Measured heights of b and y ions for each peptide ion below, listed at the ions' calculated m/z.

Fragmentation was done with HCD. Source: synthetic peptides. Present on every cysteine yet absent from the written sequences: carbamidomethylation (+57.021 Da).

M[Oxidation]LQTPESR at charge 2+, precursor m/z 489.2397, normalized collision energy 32
175.119	7	y_1
244.627	10	y_4²⁺
261.127	27	b_2
262.151	33	y_2
295.151	1	y_5²⁺
389.185	25	b_3
391.194	4	y_3
488.246	81	y_4
490.233	6	b_4
589.294	80	y_5
717.353	100	y_6
830.437	16	y_7

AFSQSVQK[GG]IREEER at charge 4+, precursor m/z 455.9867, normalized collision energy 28
175.119	4	y_1
219.113	8	b_2
304.162	8	y_2
359.678	4	y_5²⁺
416.220	11	y_6²⁺
434.203	1	b_4
463.248	2	y_10³⁺
505.934	3	y_11³⁺
521.235	3	b_5
534.945	6	y_12³⁺
537.289	23	y_7²⁺
583.967	6	y_13³⁺
601.318	68	y_8²⁺
650.852	21	y_9²⁺
694.368	100	y_10²⁺
694.868	64	b_11²⁺
758.397	11	y_11²⁺
759.389	4	b_12²⁺
801.913	8	y_12²⁺

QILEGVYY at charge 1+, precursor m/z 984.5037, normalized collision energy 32
182.081	5	y_1
242.150	100	b_2
345.145	75	y_2
355.234	54	b_3
484.277	23	b_4
541.298	51	b_5
640.366	28	b_6